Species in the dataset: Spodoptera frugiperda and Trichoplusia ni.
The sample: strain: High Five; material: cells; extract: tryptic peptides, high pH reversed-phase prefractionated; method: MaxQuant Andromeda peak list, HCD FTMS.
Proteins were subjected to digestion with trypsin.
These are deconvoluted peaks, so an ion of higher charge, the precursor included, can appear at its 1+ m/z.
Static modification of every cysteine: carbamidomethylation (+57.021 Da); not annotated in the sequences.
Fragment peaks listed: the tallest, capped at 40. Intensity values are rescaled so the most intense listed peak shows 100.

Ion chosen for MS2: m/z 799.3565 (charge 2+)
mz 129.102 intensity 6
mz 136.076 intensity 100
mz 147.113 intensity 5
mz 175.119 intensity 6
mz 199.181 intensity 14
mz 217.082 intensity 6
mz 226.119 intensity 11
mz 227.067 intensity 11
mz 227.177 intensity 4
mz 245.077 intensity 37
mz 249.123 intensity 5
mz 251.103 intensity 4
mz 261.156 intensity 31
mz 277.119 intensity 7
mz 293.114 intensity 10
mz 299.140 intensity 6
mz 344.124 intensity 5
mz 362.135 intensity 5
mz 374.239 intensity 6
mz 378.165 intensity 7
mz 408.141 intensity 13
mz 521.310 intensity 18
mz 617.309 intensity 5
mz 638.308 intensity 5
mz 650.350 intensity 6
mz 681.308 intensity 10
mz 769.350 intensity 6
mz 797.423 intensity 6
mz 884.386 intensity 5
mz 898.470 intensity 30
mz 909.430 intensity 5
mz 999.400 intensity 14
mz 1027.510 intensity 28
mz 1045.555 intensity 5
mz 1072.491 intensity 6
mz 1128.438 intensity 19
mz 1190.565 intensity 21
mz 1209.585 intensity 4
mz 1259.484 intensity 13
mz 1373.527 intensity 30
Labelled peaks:
129.10  y1-H2O
136.08  Y immonium
147.11  y1
217.08  a2
227.07  b2-H2O
245.08  b2
249.12  internal TF
261.16  y2
277.12  internal FE
293.11  internal YE
374.24  y3
378.17  internal ETF
408.14  b3
521.31  y4
650.35  y5
797.42  y6
898.47  y7
1027.51  y8
1190.57  y9
Leading candidate: EDYYETFEFINK
Match probability: 99%
PTMs: none | Chemical formula: C75H100N14O25 | Matched intensity: 66% | Species: Trichoplusia ni